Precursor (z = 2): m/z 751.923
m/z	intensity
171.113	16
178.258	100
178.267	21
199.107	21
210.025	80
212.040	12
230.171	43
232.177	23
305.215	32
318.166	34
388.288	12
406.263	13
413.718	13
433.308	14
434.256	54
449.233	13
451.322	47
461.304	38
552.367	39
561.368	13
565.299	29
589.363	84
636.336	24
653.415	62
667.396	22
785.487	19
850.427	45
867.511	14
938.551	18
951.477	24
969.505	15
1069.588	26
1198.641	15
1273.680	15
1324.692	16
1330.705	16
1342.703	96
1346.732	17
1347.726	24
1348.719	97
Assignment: (tmtpro)-EMADVTTK(tmtpro) (prob. 0.99)
Theoretical neutral mass: 1501.8307 Da | Intensity explained: 34% | Bonds covered: 6 of 7 | Protein match: Titin (Ttn, A2ASS6) | Location: 32327-32334 | Species: Mus musculus
Fragment matches: y1 451.322; y2 552.367; y3 653.415; y5 867.511; y6 938.551; y7 1069.588; b1 434.256; b2 565.299; b3 636.336; b5 850.427; b6 951.477; y1-H2O 433.308; a1 406.263; intact tag 305.215

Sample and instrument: Organism of origin: Mus musculus. Protein cleavage by trypsin. Instrument: Orbitrap Fusion Lumos (fragmentation by HCD).